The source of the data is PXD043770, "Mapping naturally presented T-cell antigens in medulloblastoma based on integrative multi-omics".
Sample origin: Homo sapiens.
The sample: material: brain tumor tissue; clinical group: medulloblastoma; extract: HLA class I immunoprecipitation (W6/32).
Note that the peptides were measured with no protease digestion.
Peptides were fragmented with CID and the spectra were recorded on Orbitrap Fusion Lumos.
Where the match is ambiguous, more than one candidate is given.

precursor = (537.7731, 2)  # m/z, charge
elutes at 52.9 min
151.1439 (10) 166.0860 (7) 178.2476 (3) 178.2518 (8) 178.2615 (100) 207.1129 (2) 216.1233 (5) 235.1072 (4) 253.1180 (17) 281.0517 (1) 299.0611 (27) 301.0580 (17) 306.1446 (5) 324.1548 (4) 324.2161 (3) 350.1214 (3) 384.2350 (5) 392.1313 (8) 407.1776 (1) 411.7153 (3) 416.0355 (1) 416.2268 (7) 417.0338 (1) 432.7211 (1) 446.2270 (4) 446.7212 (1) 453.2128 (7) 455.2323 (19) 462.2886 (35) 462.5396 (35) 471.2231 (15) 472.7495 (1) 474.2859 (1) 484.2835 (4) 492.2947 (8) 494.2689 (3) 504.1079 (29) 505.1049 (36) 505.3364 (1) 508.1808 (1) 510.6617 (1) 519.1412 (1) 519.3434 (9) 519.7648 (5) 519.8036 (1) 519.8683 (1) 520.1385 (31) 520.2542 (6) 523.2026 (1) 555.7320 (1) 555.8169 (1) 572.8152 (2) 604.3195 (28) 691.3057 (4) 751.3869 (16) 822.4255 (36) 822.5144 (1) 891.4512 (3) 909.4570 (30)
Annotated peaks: {"166.0860": "y1 +F", "253.1180": "y2 +S", "324.1548": "y3 +A", "471.2231": "y4 +F", "691.3057": "y6 +GY", "384.2350": "b3 +RVQ", "604.3195": "b5 +GY", "751.3869": "b6 +F", "822.4255": "b7 +A", "411.7153": "b7^2+", "909.4570": "b8 +S", "455.2323": "b8^2+", "235.1072": "y2-H2O", "306.1446": "y3-H2O", "453.2128": "y4-H2O", "891.4512": "b8-H2O", "446.2270": "b8-H2O^2+", "446.7212": "b8-NH3^2+"}
Matches:
#1 RVQGYFASF [high, 99%]
Modifications: none
Elemental formula: C51H71N13O13
Calculated mass: 1073.5294 Da
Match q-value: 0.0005
From protein: E3 ubiquitin-protein ligase RNF213 (RNF213, Q63HN8)
Precursor neutral mass: 1073.532 Da
Order not fixed by the main ion series: R1-Q3, G4-Y5